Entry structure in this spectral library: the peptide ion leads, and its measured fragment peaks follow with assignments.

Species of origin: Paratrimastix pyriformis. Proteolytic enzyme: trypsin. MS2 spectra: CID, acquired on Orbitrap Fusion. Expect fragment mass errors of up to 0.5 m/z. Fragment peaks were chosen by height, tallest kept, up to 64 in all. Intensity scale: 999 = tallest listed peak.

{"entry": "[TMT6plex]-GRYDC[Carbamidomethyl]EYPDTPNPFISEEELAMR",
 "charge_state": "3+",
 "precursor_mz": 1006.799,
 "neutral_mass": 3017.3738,
 "peakList": {"693.5": [999, "b9++ or a4"],"1321.8": [274, "b20++ or y11"],"849.6": [259, "b12++"],"964.4": [231, "y8"],"1633.9": [197, "y14"],"1634.8": [186, "y14 M+1"],"587.4": [151, "b7++"],"744.1": [143, "b10++"],"1322.8": 140,"361.3": [127, "b4++"],"1532.8": [116, "y13"],"721.5": [107, "b4"],"971.6": [102, "b14++"],"505.9": [97, "b6++"],"1533.9": [95, "y13 M+1"],"1173.6": [92, "b7"],"1077.6": [85, "y9"],"965.5": [84, "y8 M+1"],"1486.7": [79, "b10"],"1385.7": [67, "b9"],"1386.7": [65, "b9 M+1"],"1487.7": [62, "b10 M+1"],"1078.6": [60, "y9 M+1"],"1028.5": 60,"957.9": 58,"1174.6": [55, "b7 M+1"],"992.5": [51, "b6-H2O"],"1431.4": 51,"722.3": [46, "b4 M+1"],"573.8": 46,"914.8": 45,"989.4": 45,"1635.9": 45,"619.4": [45, "y5"],"1422.9": [44, "b22++"],"767.1": [44, "y13++"],"734.9": 44,"1323.7": 42,"573.1": 41,"1224.7": [40, "y10"],"684.6": 39,"694.7": 38,"1697.7": 38,"1698.7": 37,"841.5": 37,"492.0": 36,"1265.7": 35,"995.4": 35,"748.3": [34, "y6"],"923.7": [33, "y16++"],"877.4": [33, "y7"],"889.2": 32,"1435.8": [32, "y12"],"1304.9": 32,"993.5": 31,"661.8": 31,"1136.7": 31,"490.3": [29, "y4"],"962.7": 29,"1436.8": [29, "y12 M+1"],"840.8": 28,"692.3": 28,"972.6": 28,"730.3": 27}}
Est. probability: 0.99

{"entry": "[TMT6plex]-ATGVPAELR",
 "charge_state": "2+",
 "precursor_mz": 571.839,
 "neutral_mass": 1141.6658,
 "peakList": {"855.5": [999, "b7"],"288.3": [843, "y2"],"558.4": [641, "b4"],"562.8": [279, "prec-H2O++"],"539.8": 266,"842.6": [207, "y8"],"987.4": 131,"585.3": [131, "y5"],"968.6": [124, "b8"],"230.3": 123,"988.5": 121,"549.9": 119,"530.3": [96, "a4"],"301.3": [89, "b1"],"986.5": 88,"459.2": [87, "b3"],"271.2": [84, "y2-NH3"],"741.4": [84, "y7"],"175.2": [79, "y1"],"550.9": 78,"778.6": 77,"827.5": 75,"726.4": [73, "b6"],"733.7": 70,"985.6": 70,"913.5": 66,"599.6": 59,"984.7": 56,"540.7": 54,"545.3": 53,"248.3": 52,"273.3": [47, "a1"],"856.7": [47, "b7 M+1"],"551.8": 47,"489.3": 46,"473.5": 45,"298.1": 44,"637.4": [42, "b5-H2O"],"693.2": 40,"376.2": 40,"593.8": 39,"402.2": [39, "b2"],"553.7": 38,"411.3": 37,"554.7": 34,"588.6": 32,"857.4": 32,"748.3": 32,"779.2": 31,"555.7": 31,"560.1": 30,"656.0": 29,"525.4": 29,"780.2": 28,"670.0": 28,"501.8": 26,"895.3": 26,"428.3": 25,"400.3": [24, "y3-NH3"],"518.3": 24,"563.8": 23,"514.9": 23,"488.3": [22, "y4"],"416.2": 21}}
Est. probability: 0.99

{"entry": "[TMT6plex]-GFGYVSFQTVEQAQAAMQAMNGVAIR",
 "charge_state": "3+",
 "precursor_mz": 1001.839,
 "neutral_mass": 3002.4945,
 "peakList": {"1123.0": [999, "b19++"],"1323.6": [944, "b23++"],"922.2": [863, "b15++"],"359.3": [414, "y3"],"1274.2": 393,"1316.9": 336,"1415.9": 305,"822.5": [223, "b13++ or b6-H2O"],"1359.5": [216, "y25++"],"629.3": [212, "y6"],"1315.9": [211, "b10"],"1161.8": [196, "y11"],"760.3": [185, "y7"],"831.7": [171, "y8"],"957.6": [167, "b16++"],"515.3": [165, "y5"],"1023.3": [152, "b17++"],"901.2": 147,"959.7": [146, "y9"],"1123.8": 142,"1188.6": 139,"753.4": [133, "b5"],"1200.4": 130,"1314.5": [126, "b23-H2O++"],"761.5": 125,"630.4": [112, "y6 M+1"],"823.3": 107,"984.9": 103,"908.3": 101,"987.7": [97, "b7"],"1090.8": [96, "y10"],"990.3": 90,"1091.7": 89,"958.5": 87,"975.5": 86,"942.2": 85,"1445.6": 84,"1417.1": 81,"288.2": [81, "y2"],"1324.6": 79,"923.3": 79,"825.1": 77,"754.2": [77, "b5 M+1"],"1115.5": [77, "b8"],"1162.9": [76, "y11 M+1"],"1245.6": 74,"832.6": [74, "y8 M+1"],"983.6": 73,"1220.3": 72,"360.3": [71, "y3 M+1"],"1362.0": 70,"888.8": 68,"1232.8": [68, "y12"],"654.3": [68, "b4"],"801.4": 68,"612.4": [67, "y6-NH3"],"1073.5": 67,"1330.8": 66,"1643.9": [63, "b13"],"1573.8": 63,"824.2": 63,"936.5": 63,"1216.9": [63, "b9"],"1114.7": 62}}
Est. probability: 0.99

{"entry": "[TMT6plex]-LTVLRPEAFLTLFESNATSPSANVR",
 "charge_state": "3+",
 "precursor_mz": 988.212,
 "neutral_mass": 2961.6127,
 "peakList": {"930.7": [999, "b14++"],"643.3": [941, "y6"],"1160.9": [843, "b19++"],"866.0": [774, "b13++"],"1066.4": 707,"1151.9": 650,"1403.2": 624,"730.3": [617, "y7"],"1025.0": 573,"735.9": [570, "b11++"],"811.3": 563,"1117.2": [554, "b18++"],"685.6": [545, "b10++"],"941.6": 532,"1089.3": 432,"886.4": 431,"785.0": 417,"1108.2": 407,"1232.6": [400, "y12"],"904.1": 395,"770.7": 390,"1103.5": [390, "y11"],"1104.5": 390,"976.4": 387,"953.1": 383,"890.2": 379,"792.6": [371, "b12++"],"818.2": 366,"1016.6": [356, "y10"],"1394.5": 352,"1041.5": 348,"1088.3": 328,"1067.9": 324,"1146.7": 321,"1067.2": 301,"920.6": 298,"714.2": 296,"909.7": [295, "b6"],"1395.2": [291, "b24++"],"718.4": 290,"973.9": [288, "b15++"],"961.0": 288,"902.4": [286, "y9"],"799.3": 283,"1095.0": 282,"861.6": 281,"802.3": 279,"1020.6": [271, "b7-H2O"],"965.5": 267,"713.5": 263,"970.4": 263,"951.4": 259,"1223.2": 258,"1124.6": 258,"1102.5": 257,"969.6": 252,"732.8": 252,"1379.7": [252, "y13"],"732.2": 249,"878.8": 247,"931.7": 244,"850.1": 242,"915.0": 239,"1109.8": [239, "b8"]}}
Est. probability: 0.99

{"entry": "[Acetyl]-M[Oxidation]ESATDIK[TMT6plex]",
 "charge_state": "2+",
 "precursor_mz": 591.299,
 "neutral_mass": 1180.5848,
 "peakList": {"582.4": [999, "prec-H2O++"],"376.3": [815, "y1"],"806.3": [546, "b7"],"705.5": [329, "y4"],"489.4": [305, "y2"],"693.2": [189, "b6"],"496.8": [188, "y7++"],"459.2": [183, "b4-H2O"],"477.1": [164, "b4"],"604.4": [159, "y3"],"578.2": [159, "b5"],"559.1": 134,"464.3": 103,"759.3": [100, "y5-NH3"],"579.6": 86,"776.5": [85, "y5"],"758.6": 78,"567.4": 76,"575.5": 75,"760.1": 74,"573.3": 72,"458.3": 63,"715.5": 57,"406.1": [56, "b3"],"695.9": 56,"488.1": 55,"675.3": [52, "b6-H2O"],"581.7": 51,"546.2": 50,"863.6": [50, "y6"],"560.4": 49,"230.2": 49,"569.8": 49,"530.1": 48,"807.6": 44,"992.5": [44, "y7"],"1026.6": 44,"568.4": 43,"319.1": [41, "b2"],"414.2": 40,"1024.6": 38,"952.6": 36,"1025.6": 34,"547.0": 34,"190.1": [33, "b1"],"465.0": 33,"661.3": 31,"707.2": 30,"550.2": 29,"541.5": 29,"460.1": [28, "b4-H2O M+1"],"449.4": 28,"516.3": 28,"617.3": 27,"851.8": 27,"795.3": 26,"972.6": 26,"653.3": 26,"486.1": 26,"386.4": 26,"570.9": 26,"504.2": 25,"659.4": 25,"971.5": 25}}
Est. probability: 0.99